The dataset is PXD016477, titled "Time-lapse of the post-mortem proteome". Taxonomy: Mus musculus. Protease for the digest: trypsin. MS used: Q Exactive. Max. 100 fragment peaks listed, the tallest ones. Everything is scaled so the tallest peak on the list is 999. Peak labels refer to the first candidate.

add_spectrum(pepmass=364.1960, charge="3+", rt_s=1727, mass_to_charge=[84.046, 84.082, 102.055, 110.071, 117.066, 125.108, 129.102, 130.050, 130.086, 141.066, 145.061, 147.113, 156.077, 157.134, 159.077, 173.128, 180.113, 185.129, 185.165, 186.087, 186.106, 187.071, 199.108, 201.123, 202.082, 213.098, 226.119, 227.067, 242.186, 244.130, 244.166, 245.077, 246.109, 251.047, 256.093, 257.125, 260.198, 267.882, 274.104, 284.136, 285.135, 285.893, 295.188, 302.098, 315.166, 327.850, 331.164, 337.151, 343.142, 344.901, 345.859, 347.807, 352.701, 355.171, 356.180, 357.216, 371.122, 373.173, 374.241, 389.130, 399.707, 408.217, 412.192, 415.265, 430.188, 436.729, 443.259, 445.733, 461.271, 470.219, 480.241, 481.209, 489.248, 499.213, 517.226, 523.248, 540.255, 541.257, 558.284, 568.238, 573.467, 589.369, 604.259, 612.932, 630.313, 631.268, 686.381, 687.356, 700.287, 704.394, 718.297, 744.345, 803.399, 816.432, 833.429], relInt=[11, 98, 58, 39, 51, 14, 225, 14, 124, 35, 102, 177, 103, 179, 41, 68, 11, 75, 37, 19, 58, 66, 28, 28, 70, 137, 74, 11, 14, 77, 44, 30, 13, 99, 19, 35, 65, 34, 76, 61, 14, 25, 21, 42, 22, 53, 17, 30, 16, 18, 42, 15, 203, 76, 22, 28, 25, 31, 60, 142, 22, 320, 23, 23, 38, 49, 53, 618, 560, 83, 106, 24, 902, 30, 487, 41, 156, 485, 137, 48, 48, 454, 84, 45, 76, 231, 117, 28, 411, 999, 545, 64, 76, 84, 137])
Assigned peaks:
* 84.082 = imm(K-NH3)
* 102.055 = imm(E)
* 117.066 = SG-CO internal
* 129.102 = y1-H2O
* 130.086 = y1-NH3
* 145.061 = SG internal
* 147.113 = y1
* 159.077 = GE-CO internal
* 173.128 = a2
* 187.071 = GE internal
* 201.123 = b2
* 202.082 = SN internal
* 227.067 = ED-H2O internal
* 242.186 = y2-H2O
* 244.130 = DK internal
* 245.077 = ED internal
* 256.093 = SGE-H2O internal
* 260.198 = y2
* 274.104 = SGE internal
* 295.188 = y5 2+
* 302.098 = GED internal
* 315.166 = SNI internal
* 331.164 = DKS internal
* 352.701 = y6 2+
* 357.216 = y3-NH3
* 373.173 = EDK internal
* 374.241 = y3
* 389.130 = SGED internal
* 408.217 = y7-H2O 2+
* 436.729 = y8-H2O 2+
* 443.259 = y4-H2O
* 445.733 = y8 2+
* 461.271 = y4
* 480.241 = y9-H2O 2+
* 489.248 = y9 2+
* 589.369 = y5
* 630.313 = b6
* 686.381 = y6-H2O
* 704.394 = y6
* 833.429 = y7
Putative IDs: {"LSGEDKSNIK": 0.99}
Chemical formula: C45H79N13O18
Monoisotopic mass: 1089.5666 Da
Error: -0.4 ppm
Intensity explained: 58%
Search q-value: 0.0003
Precursor neutral mass: 1089.566 Da